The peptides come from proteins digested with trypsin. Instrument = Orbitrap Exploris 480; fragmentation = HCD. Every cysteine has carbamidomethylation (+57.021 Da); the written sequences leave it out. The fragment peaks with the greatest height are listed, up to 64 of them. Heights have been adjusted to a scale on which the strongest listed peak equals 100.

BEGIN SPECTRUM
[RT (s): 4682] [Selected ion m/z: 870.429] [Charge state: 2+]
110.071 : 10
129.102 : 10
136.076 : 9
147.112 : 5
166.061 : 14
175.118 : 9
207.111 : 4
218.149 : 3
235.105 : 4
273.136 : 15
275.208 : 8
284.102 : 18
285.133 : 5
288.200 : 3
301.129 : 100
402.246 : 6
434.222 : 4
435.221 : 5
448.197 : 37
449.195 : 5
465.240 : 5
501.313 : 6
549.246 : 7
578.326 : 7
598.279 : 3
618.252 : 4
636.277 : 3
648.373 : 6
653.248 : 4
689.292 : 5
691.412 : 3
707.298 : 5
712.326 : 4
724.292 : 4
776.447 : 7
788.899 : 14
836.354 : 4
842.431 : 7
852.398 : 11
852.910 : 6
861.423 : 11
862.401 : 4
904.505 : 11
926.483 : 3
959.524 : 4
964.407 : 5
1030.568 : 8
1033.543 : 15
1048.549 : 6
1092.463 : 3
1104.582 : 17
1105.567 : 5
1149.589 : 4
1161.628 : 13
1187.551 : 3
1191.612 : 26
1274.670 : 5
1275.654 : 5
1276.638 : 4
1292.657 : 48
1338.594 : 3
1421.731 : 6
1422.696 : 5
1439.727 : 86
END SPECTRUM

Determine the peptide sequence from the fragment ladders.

The precursor ion (m/z 870.429, charge 2+) has a neutral mass of 1738.843 Da.

y ions in order from the C-terminus, measured from water plus a proton (19.018):
y1 175.118: +156.100 = R
y2 288.200: +113.082 = L/I
y3 402.246: +114.046 = N
y4 501.313: +99.067 = V
y5 648.373: +147.060 = F
y6 776.447: +128.074 = Q
y7 904.505: +128.058 = Q
y8 1033.543: +129.038 = E
y9 1104.582: +71.039 = A
y10 1191.612: +87.030 = S
y11 1292.657: +101.045 = T
y12 1439.727: +147.070 = F
Subtract the last y ion from the whole peptide (MH+): 300.12 = a gap that may be H + Y, or N + W (this step gives no order)

The b-ion series, read from the N-terminus, with a start of 1.007 (one proton):
b2 301.129: +300.122 = a gap that may be H + Y, or N + W (this step gives no order)
b3 448.197: +147.068 = F
b4 549.246: +101.049 = T
b5 636.277: +87.031 = S
b7 836.354: +200.077 = a gap that may be A + E (this step gives no order)
b8 964.407: +128.053 = Q
b9 1092.463: +128.056 = Q
b11 1338.594: +246.131 = a gap that may be F + V (this step gives no order)
End of the b ladder to MH+ - H2O: 383.25 = a stretch that the mass alone does not identify

What the steps support is [300.122 Da]FTSAEQQFVNLR; they leave the rest open. L stands for leucine or isoleucine, which have the same mass.

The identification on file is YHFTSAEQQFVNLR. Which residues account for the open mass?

YH accounts for the 300.122 gap (calc. 300.122).
Calculated mass 1738.843 Da; observed 1738.843 Da.

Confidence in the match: almost certain, 99%
Annotated peaks: y_1 175.118 | y_2 288.200 | y_3 402.246 | y_4 501.313 | y_5 648.373 | y_6 776.447 | y_7 904.505 | y_8 1033.543 | y_9 1104.582 | y_10 1191.612 | y_11 1292.657 | y_12 1439.727 | y_13^2+ 788.899 | b_2 301.129 | b_3 448.197 | b_4 549.246 | b_5 636.277 | b_7 836.354 | b_8 964.407 | b_9 1092.463 | b_11 1338.594 | y_12-H2O 1421.731 | y_12-NH3 1422.696 | a_2 273.136 | parent-H2O^2+ 861.423 | internal-HF 285.133 | immonium H 110.071 | immonium Y 136.076
Probably co-isolated: VIDHLLTEIDVTDKK (2+, m/z 869.99): y_1 147.112 | y_2 275.208 | b_5 578.326 | b_6 691.412 | y_9 1048.549 | y_10 1161.628